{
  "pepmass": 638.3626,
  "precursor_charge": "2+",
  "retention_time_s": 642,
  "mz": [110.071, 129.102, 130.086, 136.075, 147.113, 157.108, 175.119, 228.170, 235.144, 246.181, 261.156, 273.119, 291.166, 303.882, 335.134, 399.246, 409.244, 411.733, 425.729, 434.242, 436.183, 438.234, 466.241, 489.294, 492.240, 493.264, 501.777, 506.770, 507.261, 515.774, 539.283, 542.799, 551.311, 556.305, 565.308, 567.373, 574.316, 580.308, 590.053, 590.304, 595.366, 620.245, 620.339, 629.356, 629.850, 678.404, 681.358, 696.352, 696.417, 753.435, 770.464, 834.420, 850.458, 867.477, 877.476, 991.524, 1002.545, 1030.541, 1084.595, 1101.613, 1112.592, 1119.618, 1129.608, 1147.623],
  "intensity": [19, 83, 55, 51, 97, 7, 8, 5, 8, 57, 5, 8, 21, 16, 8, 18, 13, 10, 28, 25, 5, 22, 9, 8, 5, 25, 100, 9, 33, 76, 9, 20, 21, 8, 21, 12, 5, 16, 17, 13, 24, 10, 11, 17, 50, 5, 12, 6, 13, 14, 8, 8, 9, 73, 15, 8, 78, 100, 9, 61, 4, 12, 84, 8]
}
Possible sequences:
1. RKNPVTGNYVK (99%)
Modified residues: none | Calculated monoisotopic mass: 1274.7095 Da | Precursor error: +0.9 ppm | Intensity explained: 76% | Backbone bonds with an ion: 9 of 10 | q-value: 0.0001 | Protein match: 5'-AMP-activated protein kinase catalytic subunit alpha-2 (PRKAA2, P54646) | Position in protein: 442-452 | Protein's organism: Homo sapiens | Residues the ladder does not order: P4-V5
Identified fragments: [(147.113, "y_1+ +K"), (246.181, "y_2+ +V"), (409.244, "y_3+ +Y"), (580.308, "y_5+ +GN"), (681.358, "y_6+ +T"), (877.476, "y_8+ +PV"), (991.524, "y_9+ +N"), (1119.618, "y_10+ +K"), (399.246, "b_3+ +RKN"), (595.366, "b_5+ +PV"), (696.417, "b_6+ +T"), (753.435, "b_7+ +G"), (867.477, "b_8+ +N"), (434.242, "b_8++"), (1030.541, "b_9+ +Y"), (515.774, "b_9++"), (1129.608, "b_10+ +V"), (565.308, "b_10++"), (129.102, "y_1-H2O+"), (130.086, "y_1-NH3+"), (228.170, "y_2-H2O+"), (1101.613, "y_10-H2O+"), (551.311, "y_10-H2O++"), (678.404, "b_6-H2O+"), (850.458, "b_8-NH3+"), (425.729, "b_8-NH3++"), (506.770, "b_9-H2O++"), (507.261, "b_9-NH3++"), (1112.592, "b_10-NH3+"), (556.305, "b_10-H2O++"), (567.373, "a_5+"), (1002.545, "a_9+"), (629.356, "precursor-H2O++"), (629.850, "precursor-NH3++"), (273.119, "internal-TGN"), (335.134, "internal-GNY"), (436.183, "internal-TGNY"), (136.075, "imm Y")]

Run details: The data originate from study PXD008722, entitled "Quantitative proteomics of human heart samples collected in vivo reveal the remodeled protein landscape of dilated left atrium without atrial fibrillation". Sample origin: Homo sapiens. Conditions of this sample: material: right atrium biopsy; clinical group: mitral valve regurgitation; fraction: 2. Proteins were proteolysed with trypsin. Fragment spectra were generated by HCD and measured on Q Exactive.